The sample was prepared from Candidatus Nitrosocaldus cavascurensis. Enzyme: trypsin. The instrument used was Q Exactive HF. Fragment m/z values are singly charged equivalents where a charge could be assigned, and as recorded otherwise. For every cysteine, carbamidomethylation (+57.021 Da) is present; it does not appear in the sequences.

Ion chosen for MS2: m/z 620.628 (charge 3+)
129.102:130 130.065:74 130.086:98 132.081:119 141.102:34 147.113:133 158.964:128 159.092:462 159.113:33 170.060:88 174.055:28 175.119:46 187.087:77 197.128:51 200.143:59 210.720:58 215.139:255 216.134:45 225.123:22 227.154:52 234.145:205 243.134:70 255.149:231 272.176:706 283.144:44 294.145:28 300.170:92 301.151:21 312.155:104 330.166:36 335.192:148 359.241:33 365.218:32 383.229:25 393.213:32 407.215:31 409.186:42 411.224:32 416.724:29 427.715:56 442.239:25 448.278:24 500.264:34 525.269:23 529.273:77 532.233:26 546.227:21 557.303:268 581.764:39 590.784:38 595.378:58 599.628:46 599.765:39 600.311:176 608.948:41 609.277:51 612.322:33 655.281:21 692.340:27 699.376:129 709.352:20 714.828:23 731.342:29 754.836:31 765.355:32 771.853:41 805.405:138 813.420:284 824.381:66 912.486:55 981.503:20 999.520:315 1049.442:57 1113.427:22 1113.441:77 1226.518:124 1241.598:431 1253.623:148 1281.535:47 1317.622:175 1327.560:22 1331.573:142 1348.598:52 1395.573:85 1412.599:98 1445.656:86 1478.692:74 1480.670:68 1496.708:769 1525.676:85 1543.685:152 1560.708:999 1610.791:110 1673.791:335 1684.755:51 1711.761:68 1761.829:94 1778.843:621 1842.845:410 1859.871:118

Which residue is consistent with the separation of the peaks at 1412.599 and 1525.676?
They sit 113.077 apart, and that matches leucine or isoleucine (L/I) (residue mass 113.084).

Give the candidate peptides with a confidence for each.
{"WINEHRDEAM(ox)NITSK": "99%"}

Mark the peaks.
147.113 (y1) | 234.145 (y2) | 335.192 (y3) | 448.278 (y4) | 709.352 (y6) | 590.784 (y10^2+) | 1317.622 (y11) | 1560.708 (y13) | 1673.791 (y14) | 300.170 (b2) | 1412.599 (b11) | 1525.676 (b12) | 129.102 (y1-18) | 130.086 (y1-17) | 216.134 (y2-18) | 1253.623 (y11-64) | 714.828 (y12-18^2+) | 1496.708 (y13-64) | 1543.685 (y13-17) | 771.853 (y13-18^2+) | 532.233 (b8-17^2+) | 1281.535 (b10-17) | 1348.598 (b11-64) | 1395.573 (b11-17) | 754.836 (b12-17^2+) | 272.176 (a2) | 1859.871 (precursor) | 159.092 (imm(W))

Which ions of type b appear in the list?
b2, b11 and b12.

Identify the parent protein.
ABC-type nitrate/sulfonate/bicarbonate transport system, periplasmic component (NCAV_1207, A0A2K5ARZ5), residues 257 to 271.

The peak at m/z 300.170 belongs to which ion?
The identity of the m/z 300.170 peak is b2: the first 2 residues (WI), charge 1+.